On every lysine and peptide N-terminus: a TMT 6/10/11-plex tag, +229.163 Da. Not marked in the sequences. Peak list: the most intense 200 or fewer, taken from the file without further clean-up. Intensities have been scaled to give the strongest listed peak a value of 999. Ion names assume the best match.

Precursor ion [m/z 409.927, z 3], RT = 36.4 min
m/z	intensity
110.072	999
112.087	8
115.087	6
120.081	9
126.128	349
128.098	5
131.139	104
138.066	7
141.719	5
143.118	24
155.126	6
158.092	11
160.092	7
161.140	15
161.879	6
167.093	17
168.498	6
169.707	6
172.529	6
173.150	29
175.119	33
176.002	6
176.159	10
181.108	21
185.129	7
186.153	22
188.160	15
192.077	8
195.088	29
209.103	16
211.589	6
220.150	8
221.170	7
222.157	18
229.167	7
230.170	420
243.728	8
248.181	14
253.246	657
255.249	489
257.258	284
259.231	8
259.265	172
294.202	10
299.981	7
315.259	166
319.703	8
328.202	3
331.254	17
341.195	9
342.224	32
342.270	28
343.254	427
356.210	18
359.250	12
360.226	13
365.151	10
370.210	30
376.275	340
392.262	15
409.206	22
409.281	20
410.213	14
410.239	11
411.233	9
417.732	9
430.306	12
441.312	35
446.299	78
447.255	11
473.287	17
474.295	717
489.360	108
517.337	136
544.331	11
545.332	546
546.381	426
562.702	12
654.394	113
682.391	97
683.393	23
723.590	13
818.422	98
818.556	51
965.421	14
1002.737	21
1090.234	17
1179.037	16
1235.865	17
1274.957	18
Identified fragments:
- 376.28: y1
- 489.36: y2
- 546.38: y3
- 342.22: y4²⁺
- 343.25: b1
- 474.30: b2
- 545.33: b3
- 682.39: b4
- 370.21: b5²⁺
- 359.25: y1-NH3
- 315.26: a1
- 446.30: a2
- 517.34: a3
- 654.39: a4
- 167.09: int HG-CO
- 181.11: int AH-CO
- 195.09: int HG
- 209.10: int AH
- 110.07: H immonium
- 230.17: whole tag
- 126.13: tag reporter
- 131.14: tag reporter
- 683.39: b4 isotope
First choice: IMAHGIK
Estimated probability: 0.99
Close rivals: n/a
Modifications: only the fixed ones
Theoretical neutral mass: 1226.7575 Da
Intensity explained: 67%
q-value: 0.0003
Protein's organism: Pisum sativum
Residues the ladder does not order: none

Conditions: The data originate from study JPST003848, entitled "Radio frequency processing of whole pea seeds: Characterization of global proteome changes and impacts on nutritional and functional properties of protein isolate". Sampled organism(s): Lathyrus oleraceus subsp. oleraceus. Yellow pea seeds were treated with radio frequency processing and the protein isolate was analysed by TMT-labelled global proteomics. Runs are fractions of two TMT plexes; the mixed conditions are labelled within each run. Digestion of the proteins employed trypsin. Instrument used: Q Exactive.